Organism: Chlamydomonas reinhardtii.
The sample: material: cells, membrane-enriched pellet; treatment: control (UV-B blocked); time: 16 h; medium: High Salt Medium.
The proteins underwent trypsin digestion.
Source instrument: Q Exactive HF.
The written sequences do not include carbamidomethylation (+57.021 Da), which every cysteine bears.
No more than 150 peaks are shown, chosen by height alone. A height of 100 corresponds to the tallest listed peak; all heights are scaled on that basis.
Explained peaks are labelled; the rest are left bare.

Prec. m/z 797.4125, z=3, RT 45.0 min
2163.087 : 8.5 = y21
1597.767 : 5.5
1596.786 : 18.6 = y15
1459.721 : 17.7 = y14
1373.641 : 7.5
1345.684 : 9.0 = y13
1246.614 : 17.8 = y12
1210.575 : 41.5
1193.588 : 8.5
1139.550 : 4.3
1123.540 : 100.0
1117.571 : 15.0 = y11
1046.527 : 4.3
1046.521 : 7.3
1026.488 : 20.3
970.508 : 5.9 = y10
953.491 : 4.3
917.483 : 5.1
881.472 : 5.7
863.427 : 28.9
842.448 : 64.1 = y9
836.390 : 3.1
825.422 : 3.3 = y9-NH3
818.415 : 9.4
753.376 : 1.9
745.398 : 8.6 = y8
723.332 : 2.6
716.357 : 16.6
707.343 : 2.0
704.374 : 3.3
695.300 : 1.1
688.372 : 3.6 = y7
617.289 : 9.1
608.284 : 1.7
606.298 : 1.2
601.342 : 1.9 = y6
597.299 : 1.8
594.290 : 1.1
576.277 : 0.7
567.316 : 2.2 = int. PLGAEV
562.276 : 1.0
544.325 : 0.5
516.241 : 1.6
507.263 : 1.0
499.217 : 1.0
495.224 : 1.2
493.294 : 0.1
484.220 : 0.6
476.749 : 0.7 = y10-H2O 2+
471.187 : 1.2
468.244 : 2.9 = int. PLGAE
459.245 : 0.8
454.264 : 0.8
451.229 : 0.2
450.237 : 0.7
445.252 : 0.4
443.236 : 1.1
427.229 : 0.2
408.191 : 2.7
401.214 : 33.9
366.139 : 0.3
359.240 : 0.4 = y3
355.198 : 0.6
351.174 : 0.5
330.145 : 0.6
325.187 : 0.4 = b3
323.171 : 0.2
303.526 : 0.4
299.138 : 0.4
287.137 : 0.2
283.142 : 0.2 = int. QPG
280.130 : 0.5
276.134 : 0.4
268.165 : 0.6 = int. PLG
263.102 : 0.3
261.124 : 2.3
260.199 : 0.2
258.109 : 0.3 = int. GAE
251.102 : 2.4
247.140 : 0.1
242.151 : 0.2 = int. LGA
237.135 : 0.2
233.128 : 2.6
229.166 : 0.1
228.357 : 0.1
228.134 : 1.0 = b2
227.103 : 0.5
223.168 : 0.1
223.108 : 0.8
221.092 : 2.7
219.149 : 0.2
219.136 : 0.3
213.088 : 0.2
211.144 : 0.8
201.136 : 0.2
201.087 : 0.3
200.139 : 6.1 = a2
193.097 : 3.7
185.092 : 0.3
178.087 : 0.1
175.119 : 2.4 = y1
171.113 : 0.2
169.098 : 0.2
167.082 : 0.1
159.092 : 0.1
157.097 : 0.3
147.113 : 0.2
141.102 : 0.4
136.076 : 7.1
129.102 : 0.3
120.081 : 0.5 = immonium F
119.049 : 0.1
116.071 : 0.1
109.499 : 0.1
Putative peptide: NIPLGAEVHNVEFQPGSGGQLAR (0.99)
PTMs: none
Molecular formula: C104H164N32O33
Mass error: +0.8 ppm
Share of listed intensity explained: 34%
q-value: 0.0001
Protein: Large ribosomal subunit protein uL2c (rpl2, Q8HTL2)
Observed mass: 2389.216 Da
Residues the ladder does not order: N1-I2, L4-V8, G18-Q20, L21-A22
Further peaks fit a co-eluting peptide: GYYSPYFVTDPER (2+), giving b2 221.092, y3 401.214, b4 471.187, y4 516.241, y5 617.289, y6 716.357, y7 863.427, y8 1026.488, y9 1123.540, y10 1210.575, y11 1373.641